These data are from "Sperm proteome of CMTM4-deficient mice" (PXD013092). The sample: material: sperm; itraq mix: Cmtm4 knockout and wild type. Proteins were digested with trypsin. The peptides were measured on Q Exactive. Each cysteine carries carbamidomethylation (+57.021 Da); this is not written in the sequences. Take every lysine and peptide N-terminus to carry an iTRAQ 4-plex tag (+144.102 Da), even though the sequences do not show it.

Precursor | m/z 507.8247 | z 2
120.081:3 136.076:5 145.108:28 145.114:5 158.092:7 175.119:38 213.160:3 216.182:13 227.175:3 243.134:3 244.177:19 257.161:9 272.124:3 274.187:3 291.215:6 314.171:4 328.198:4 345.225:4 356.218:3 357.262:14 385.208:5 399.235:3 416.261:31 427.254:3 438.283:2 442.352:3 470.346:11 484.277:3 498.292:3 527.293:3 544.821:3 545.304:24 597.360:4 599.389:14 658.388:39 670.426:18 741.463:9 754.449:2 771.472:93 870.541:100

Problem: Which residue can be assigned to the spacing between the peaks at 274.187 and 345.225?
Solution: Spacing 71.038 -> alanine (A), residue mass 71.037.

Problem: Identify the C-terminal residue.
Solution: It is arginine (R).

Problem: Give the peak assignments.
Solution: 175.119: y(1)+ +R | 274.187: y(2)+ +V | 345.225: y(3)+ +A | 416.261: y(4)+ +A | 545.304: y(5)+ +E | 658.388: y(6)+ +L | 771.472: y(7)+ +L | 244.177: b(1)+ +V | 357.262: b(2)+ +L | 470.346: b(3)+ +L | 599.389: b(4)+ +E | 670.426: b(5)+ +A | 741.463: b(6)+ +A | 158.092: y(1)-NH3+ | 257.161: y(2)-NH3+ | 328.198: y(3)-NH3+ | 399.235: y(4)-NH3+ | 527.293: y(5)-H2O+ | 754.449: y(7)-NH3+ | 216.182: a(1)+ | 442.352: a(3)+ | 227.175: internal-LL | 243.134: internal-LE | 272.124: internal-EAA | 314.171: internal-LEA | 356.218: internal-LLE | 385.208: internal-LEAA | 427.254: internal-LLEA | 145.108: cleaved tag

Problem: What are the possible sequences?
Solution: VLLEAAVR, 99%

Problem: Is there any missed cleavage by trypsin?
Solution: Missed cleavages: none.

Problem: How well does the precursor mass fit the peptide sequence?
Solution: -0.7 ppm, based on a calculated m/z of 507.8250.

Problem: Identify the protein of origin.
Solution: Cytoplasmic aconitate hydratase (Aco1, P28271), residues 41 to 48; it is shared, with other genes numbering 1.